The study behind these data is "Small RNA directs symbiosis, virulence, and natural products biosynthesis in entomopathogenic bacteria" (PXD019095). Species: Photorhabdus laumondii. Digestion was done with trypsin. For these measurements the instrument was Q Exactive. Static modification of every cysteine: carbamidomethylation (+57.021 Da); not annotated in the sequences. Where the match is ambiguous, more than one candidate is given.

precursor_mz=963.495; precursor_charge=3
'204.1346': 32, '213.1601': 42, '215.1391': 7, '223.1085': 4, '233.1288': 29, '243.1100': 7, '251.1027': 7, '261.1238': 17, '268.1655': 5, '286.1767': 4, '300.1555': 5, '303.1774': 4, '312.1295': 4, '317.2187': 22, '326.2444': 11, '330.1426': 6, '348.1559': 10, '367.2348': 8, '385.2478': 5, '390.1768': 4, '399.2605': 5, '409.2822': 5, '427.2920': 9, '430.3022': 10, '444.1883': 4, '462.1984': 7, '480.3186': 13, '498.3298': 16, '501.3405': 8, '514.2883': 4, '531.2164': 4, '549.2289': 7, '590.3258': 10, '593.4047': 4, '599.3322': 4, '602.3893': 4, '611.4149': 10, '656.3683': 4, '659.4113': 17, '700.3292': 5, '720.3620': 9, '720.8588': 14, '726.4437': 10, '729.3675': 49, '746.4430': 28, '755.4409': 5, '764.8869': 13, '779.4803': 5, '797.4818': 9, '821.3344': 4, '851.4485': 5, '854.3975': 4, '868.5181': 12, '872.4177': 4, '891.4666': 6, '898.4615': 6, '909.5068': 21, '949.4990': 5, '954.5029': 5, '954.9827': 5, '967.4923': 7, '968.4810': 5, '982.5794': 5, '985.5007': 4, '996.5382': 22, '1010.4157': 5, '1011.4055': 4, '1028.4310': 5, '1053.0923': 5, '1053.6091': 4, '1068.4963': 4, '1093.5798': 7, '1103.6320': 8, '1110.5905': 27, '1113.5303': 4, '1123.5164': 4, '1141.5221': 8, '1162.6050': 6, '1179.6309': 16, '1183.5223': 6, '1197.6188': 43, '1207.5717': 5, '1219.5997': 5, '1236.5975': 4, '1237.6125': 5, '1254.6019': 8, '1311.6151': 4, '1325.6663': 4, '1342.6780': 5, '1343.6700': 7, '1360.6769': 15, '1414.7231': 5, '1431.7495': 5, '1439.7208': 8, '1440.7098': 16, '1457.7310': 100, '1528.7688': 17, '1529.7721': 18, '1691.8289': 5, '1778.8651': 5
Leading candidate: LVLTALDAANQSYAPYSNSYSGTALLGK
Posterior probability: 0.99
Lower-ranked matches: none
Molecular formula: C129H202N32O43
Theoretical neutral mass: 2887.4604 Da
Explained intensity: 65%
Cleavages seen: 19 of 27
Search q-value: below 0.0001
Source protein: Cytidine deaminase (cdd, Q7N6K3)
Residues: 192-219
Protein's organism: Photorhabdus laumondii
Measured neutral mass: 2887.463 Da
Ions assigned: 204.1346: y2 | 213.1601: b2 | 215.1391: internal LT | 223.1085: internal SY-CO | 233.1288: internal PY-CO | 243.1100: internal NQ | 251.1027: internal SY | 261.1238: internal PY | 268.1655: internal LTA-H2O | 286.1767: internal LTA | 300.1555: internal ALD | 312.1295: internal NQS-H2O | 317.2187: y3 | 326.2444: b3 | 330.1426: internal NQS | 348.1559: internal PYS | 385.2478: internal VLTA | 399.2605: internal LTAL | 409.2822: b4-H2O | 427.2920: b4 | 430.3022: y4 | 462.1984: internal PYSN | 480.3186: b5-H2O | 498.3298: b5 | 501.3405: y5 | 549.2289: internal PYSNS | 593.4047: b6-H2O | 602.3893: y6 | 611.4149: b6 | 659.4113: y7 | 720.3620: y14-H2O^2+ | 720.8588: y14-NH3^2+ | 726.4437: b7 | 729.3675: y14^2+ | 746.4430: y8 | 764.8869: y15^2+ | 797.4818: b8 | 868.5181: b9 | 909.5068: y9 | 996.5382: y10 | 1093.5798: b11-NH3 | 1179.6309: b12-H2O | 1414.7231: b14-NH3 | 1431.7495: b14 | 1439.7208: y14-H2O | 1440.7098: y14-NH3 | 1457.7310: y14